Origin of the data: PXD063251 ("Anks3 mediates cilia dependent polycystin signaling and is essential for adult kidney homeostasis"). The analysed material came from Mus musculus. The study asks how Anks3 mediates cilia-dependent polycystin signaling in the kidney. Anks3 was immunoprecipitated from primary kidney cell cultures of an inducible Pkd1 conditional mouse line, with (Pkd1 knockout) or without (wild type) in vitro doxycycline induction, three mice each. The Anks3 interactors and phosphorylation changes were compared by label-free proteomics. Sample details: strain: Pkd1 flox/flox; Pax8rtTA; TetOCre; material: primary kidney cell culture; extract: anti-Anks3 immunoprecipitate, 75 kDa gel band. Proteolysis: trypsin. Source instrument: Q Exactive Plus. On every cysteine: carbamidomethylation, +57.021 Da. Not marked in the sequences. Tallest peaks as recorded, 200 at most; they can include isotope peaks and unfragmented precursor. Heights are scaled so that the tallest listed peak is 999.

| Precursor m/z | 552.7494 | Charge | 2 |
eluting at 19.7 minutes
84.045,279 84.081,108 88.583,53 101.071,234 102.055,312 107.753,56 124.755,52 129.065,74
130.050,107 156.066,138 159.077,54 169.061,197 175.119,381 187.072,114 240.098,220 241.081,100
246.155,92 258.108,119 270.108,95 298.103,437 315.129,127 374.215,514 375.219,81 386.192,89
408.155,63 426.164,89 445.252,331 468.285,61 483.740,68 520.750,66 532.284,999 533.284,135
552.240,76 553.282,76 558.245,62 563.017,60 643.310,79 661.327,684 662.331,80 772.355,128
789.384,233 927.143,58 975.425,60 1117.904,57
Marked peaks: 532.284 -> y6 | 661.327 -> y7 | 374.215 -> y4 | 298.103 -> b3-H2O | 175.119 -> y1 | 445.252 -> y5 | 102.055 -> a1 | 84.045 -> imm E-H2O | 101.071 -> imm Q | 789.384 -> y8 | 240.098 -> internal EQ-H2O | 169.061 -> b2-H2O | 533.284 -> y6 iso1 | 772.355 -> y8-NH3 | 315.129 -> internal GEQ | 258.108 -> internal EQ | 187.072 -> b2 | 246.155 -> y2 | 426.164 -> b4-H2O | 386.192 -> y8-H2O++ | 375.219 -> y4 iso1 | 662.331 -> y7 iso1 | 643.310 -> y7-H2O | 129.065 -> internal AG | 159.077 -> a2
Proposed peptide: EGEQESAGAAR (confidence 0.99)
Modified residues: none
Molecular formula: C42H69N15O20
Calculated mass: 1103.4843 Da
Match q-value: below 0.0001
Protein's organism: Mus musculus
Residues the ladder does not order: E1-G2, G8-A9